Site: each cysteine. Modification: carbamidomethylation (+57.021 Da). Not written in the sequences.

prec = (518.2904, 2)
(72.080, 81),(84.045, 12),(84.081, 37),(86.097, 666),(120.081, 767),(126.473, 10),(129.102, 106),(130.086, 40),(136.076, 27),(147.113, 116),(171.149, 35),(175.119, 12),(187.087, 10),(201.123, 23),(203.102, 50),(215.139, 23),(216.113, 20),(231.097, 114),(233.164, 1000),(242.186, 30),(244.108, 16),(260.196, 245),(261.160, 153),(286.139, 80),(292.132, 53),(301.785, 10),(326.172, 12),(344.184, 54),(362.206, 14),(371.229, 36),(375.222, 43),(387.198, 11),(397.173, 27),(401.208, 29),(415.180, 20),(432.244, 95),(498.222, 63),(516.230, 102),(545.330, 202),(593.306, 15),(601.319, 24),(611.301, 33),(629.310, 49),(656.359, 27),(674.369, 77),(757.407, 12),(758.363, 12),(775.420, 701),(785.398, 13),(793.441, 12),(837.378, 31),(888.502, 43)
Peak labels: y1 +K 147.11 | y2 +I 260.20 | y3 +D 375.22 | y4 +G 432.24 | y5 +L 545.33 | y6 +E 674.37 | y7 +T 775.42 | y8 +I 888.50 | b2 +FI 261.16 | b3 +T 362.21 | y1-H2O 129.10 | y1-NH3 130.09 | y2-H2O 242.19 | y6-H2O 656.36 | y7-H2O 757.41 | b7-H2O 758.36 | a2 233.16 | internal TE-CO 203.10 | internal IT 215.14 | internal TE 231.10 | internal LGD 286.14 | internal ELGD 415.18 | imm E-H2O 84.05 | imm K-NH3 84.08 | imm L/I 86.10 | imm F 120.08
Plausible peptides:
1. FITELGDIK: 99%
PTMs: none | Molecular formula: C48H78N10O15 | Error: +1.4 ppm | Protein match: Uncharacterized protein (SMACR_04066, A0A8S8ZYB1) | Position in protein: 2590-2598 | Neutral mass: 1034.566 Da | Order taken from the database: none

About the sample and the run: Organism: Sordaria macrospora. Sample conditions: strain: R19027 (wild type); genotype: wild type; genome: PRJNA391581; material: mycelium; time: 7 days; medium: BMM liquid medium; method: trypsin digestion, pH 8. Peptides were produced with trypsin as the protease.